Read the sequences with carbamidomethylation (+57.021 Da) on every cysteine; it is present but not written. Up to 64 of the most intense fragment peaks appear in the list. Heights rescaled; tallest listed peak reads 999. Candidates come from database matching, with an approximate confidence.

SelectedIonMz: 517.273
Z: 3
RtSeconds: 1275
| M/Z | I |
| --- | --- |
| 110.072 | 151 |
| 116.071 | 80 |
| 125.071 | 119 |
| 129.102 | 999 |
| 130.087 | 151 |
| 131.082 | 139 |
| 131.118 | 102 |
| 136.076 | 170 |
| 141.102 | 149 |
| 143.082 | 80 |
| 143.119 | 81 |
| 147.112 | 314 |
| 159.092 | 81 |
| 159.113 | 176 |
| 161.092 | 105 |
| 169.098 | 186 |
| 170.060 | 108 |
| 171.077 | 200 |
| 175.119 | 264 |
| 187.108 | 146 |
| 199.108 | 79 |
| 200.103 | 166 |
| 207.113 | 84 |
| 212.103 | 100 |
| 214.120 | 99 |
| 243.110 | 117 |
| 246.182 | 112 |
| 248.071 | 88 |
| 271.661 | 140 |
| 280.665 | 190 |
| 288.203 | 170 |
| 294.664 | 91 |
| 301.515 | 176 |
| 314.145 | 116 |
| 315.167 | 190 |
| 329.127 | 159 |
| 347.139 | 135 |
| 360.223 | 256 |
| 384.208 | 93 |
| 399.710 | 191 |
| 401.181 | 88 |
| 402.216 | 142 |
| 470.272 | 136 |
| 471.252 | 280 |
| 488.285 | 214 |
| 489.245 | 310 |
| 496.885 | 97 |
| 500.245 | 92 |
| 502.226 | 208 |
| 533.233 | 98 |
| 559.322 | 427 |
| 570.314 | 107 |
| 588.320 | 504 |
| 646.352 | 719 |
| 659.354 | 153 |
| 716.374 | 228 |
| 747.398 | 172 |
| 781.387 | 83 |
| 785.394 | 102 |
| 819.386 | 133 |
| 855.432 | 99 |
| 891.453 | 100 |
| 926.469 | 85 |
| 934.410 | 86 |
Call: KLCSVAGSTSAQNVK, 0.99
Calculated monoisotopic mass: 1548.7930 Da
Bonds covered: 12 of 14
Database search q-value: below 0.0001
Neutral mass: 1548.797 Da
Residues the ladder does not order: K1-C3
Annotation:
129.10 → y1-H2O
130.09 → y1-NH3
147.11 → y1
159.11 → internal-SV-CO
169.10 → internal-SV-H2O
187.11 → internal-SV
200.10 → internal-AQ
214.12 → internal-NV
243.11 → internal-QN
246.18 → y2
248.07 → internal-CS
294.66 → b5^2
314.15 → internal-AQN
315.17 → y6-NH3^2
329.13 → internal-CSV-H2O
347.14 → internal-CSV
360.22 → y3
384.21 → b3-H2O
402.22 → b3
470.27 → y4-H2O
471.25 → y4-NH3
488.29 → y4
489.25 → b4
559.32 → y5
570.31 → b5-H2O
588.32 → b5
646.35 → y6
659.35 → b6
716.37 → b7
747.40 → y7
785.39 → b8-H2O
891.45 → y9

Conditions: Material from Streptomyces peucetius subsp. caesius was analysed. The proteins underwent trypsin digestion. Instrument: Q Exactive HF; fragmentation: HCD.